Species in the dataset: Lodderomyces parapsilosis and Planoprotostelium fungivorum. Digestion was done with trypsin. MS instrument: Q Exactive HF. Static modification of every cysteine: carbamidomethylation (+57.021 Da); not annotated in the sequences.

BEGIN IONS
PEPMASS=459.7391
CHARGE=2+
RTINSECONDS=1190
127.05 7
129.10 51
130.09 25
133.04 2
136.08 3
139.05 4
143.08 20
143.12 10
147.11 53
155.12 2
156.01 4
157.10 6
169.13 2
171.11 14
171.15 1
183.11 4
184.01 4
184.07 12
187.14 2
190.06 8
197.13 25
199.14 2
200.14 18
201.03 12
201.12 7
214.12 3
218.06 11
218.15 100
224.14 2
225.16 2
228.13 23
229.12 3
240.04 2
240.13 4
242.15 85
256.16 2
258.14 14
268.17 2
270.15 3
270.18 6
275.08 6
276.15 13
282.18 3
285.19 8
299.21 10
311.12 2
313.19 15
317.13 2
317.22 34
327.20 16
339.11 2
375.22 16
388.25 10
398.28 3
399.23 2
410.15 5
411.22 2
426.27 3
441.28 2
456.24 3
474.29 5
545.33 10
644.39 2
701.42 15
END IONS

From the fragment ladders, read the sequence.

Charge 2+ and m/z 459.7391 put the neutral mass of the precursor at 917.464 Da.

y series, read from the C-terminus, beginning at water plus a proton (19.018):
y1 147.11: +128.09 = K
y2 276.15: +129.04 = E
y3 375.22: +99.07 = V
y4 474.29: +99.07 = V
y5 545.33: +71.04 = A
y6 644.39: +99.06 = V
y7 701.42: +57.03 = G
From the last y ion to the intact peptide (MH+): 217.05 = possibly C(+57.02) + G (order not shown)

b ions: N-terminus first, starting mass one proton (1.007):
b2 218.06: +217.05 = possibly C(+57.02) + G (order not shown)
b3 275.08: +57.02 = G

Putting the steps together: [217.05 Da]GVAVVEK. This is not a full sequence.

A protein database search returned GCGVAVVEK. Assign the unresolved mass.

GC(cam) weighs 217.052, for the gap of 217.05.
Whole peptide: calculated 917.464 Da, measured 917.464.

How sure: very strong, 99%
Peak identities:
ion	m/z
y1	147.11
y2	276.15
y3	375.22
y4	474.29
y5	545.33
y6	644.39
y7	701.42
b2	218.06
b3	275.08
y1-H2O	129.10
y1-NH3	130.09
y2-H2O	258.14
a2	190.06
internal-GVA	228.13
internal-VAV	270.18
internal-CGV	317.13
internal-GVAV	327.20
internal-AVVE	399.23
immonium C(cam)	133.04